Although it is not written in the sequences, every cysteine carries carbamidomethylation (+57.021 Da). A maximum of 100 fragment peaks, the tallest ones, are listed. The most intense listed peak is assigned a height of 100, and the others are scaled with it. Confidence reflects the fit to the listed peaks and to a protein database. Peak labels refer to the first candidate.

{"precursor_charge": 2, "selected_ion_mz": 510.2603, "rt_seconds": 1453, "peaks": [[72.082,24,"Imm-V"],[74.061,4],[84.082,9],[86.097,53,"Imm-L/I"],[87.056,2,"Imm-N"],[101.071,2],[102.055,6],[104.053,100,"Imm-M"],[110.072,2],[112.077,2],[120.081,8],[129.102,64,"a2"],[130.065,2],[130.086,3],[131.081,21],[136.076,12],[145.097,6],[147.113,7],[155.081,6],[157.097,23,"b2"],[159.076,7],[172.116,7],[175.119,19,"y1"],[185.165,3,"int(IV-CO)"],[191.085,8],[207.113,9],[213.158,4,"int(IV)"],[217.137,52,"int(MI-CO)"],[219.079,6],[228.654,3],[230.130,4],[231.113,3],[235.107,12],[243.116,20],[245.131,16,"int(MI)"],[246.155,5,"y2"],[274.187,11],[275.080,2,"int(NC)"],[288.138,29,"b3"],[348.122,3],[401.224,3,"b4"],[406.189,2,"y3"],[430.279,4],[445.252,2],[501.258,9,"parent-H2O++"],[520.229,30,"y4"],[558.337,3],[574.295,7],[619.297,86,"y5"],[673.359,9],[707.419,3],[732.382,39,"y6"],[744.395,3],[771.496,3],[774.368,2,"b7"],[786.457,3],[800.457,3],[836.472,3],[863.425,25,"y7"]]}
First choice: GVMIVNCAR [very strong, 99%]
Modifications: only the fixed ones
Theoretical neutral mass: 1018.5052 Da
Intensity explained: 73%
Backbone bonds with an ion: 7 of 8
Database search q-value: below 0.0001
Taxon: Caulobacter vibrioides
Measured neutral mass: 1018.506 Da
Order taken from the database: G1-V2

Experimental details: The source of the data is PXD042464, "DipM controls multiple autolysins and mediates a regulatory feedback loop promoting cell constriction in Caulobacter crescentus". Sample organism: Caulobacter vibrioides. Conditions of this sample: strain: NA1000 derivative; material: cells; extract: anti-FLAG co-immunoprecipitation after formaldehyde crosslinking. Proteins were cut into peptides with trypsin. Fragmentation by HCD; spectra measured on Q Exactive Plus.